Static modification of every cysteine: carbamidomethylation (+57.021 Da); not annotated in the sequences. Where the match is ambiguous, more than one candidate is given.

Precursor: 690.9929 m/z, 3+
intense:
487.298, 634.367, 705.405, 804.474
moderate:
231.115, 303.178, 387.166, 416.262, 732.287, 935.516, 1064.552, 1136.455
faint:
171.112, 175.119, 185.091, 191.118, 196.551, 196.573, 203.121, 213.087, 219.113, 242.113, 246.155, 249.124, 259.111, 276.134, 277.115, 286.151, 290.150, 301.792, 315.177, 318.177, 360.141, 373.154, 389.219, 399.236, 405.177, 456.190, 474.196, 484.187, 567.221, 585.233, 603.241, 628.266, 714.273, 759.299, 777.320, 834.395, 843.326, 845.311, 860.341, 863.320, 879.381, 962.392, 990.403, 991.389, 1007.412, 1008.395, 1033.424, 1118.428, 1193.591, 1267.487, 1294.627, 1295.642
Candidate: EFQPSGMTEEMVAFAIGAR
Posterior probability: 0.99
Mods: none | Formula: C90H139N23O29S2 | Calculated monoisotopic mass: 2069.9550 Da | Bonds covered: 14 of 18 | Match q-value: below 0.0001 | Taxon: Sordaria macrospora | Observed mass: 2069.957 Da | Residues whose order the peaks leave open: E1-F2, P4-M7
Fragment matches:
705.41	y7
634.37	y6
804.47	y8
487.30	y5
416.26	y4
1136.46	b10
303.18	y3
935.52	y9
387.17	b3-H2O
231.12	internal-MV
1064.55	y10
175.12	y1
1267.49	b11
405.18	b3
259.11	b2-H2O
249.12	a2
191.12	internal-AF-CO
603.24	internal-PSGMTE
246.16	y2
1118.43	b10-H2O
373.15	internal-PSGM
276.13	internal-FQ
777.32	b7
1193.59	y11
399.24	y4-NH3
219.11	internal-AF
286.15	y3-NH3
1007.41	b9
360.14	internal-TEE
242.11	internal-PSG
290.15	internal-AFA
1294.63	y12
203.12	internal-MV-CO
389.22	internal-VAFA
171.11	internal-VA
185.09	internal-PS
277.12	b2
628.27	b6-H2O

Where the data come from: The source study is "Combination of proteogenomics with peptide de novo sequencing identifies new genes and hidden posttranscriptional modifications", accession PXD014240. Organism: Sordaria macrospora. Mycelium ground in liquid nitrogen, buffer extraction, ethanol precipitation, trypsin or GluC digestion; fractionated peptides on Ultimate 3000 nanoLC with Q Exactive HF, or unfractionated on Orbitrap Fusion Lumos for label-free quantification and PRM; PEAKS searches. Recorded for this sample: strain: R19027 (wild type); genotype: wild type; genome: PRJNA391581; material: mycelium; time: 7 days; medium: BMM liquid medium; method: trypsin digestion, pH 8. Digestion: trypsin.